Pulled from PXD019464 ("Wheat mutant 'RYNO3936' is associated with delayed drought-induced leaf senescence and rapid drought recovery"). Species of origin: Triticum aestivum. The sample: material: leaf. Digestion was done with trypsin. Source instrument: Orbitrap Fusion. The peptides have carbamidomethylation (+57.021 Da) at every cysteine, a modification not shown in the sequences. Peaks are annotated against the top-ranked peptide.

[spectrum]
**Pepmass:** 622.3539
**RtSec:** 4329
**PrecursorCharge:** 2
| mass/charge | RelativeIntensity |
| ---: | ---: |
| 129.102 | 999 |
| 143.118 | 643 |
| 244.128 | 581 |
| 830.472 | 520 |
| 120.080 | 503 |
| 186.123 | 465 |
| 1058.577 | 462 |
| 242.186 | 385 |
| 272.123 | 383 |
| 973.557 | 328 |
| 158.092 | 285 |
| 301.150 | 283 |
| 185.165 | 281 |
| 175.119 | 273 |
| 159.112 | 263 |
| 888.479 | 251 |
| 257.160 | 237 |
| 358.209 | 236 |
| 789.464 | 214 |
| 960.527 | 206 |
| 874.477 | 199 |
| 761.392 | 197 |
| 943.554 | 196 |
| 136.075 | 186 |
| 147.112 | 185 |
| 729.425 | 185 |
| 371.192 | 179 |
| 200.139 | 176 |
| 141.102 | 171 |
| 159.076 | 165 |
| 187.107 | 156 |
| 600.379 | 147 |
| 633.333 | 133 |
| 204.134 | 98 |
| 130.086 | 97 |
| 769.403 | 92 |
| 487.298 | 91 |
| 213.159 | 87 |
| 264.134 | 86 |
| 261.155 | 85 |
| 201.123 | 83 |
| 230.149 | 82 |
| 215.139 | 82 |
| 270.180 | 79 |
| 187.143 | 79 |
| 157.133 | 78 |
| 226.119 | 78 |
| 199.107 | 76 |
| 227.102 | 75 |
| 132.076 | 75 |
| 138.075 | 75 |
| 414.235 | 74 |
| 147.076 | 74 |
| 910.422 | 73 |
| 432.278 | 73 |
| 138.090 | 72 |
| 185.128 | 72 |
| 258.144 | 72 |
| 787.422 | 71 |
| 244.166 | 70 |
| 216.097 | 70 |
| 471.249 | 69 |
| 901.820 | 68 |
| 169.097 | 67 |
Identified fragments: 158.092 is y1-NH3+; 169.097 is b2-NH3+; 175.119 is y1+; 186.123 is b2+; 301.150 is b3+; 414.235 is b4+; 487.298 is y5+; 600.379 is y6+; 729.425 is y7+; 830.472 is y8+; 943.554 is y9+; 1058.577 is y10+
ID: GKDITELLAAGR (99%)
Modifications: none
Precursor mass error: +0.0 ppm
Explained intensity: 24%
Cleavages seen: 7 of 11
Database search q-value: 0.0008
Order not fixed by the main ion series: G1-K2, L8-G11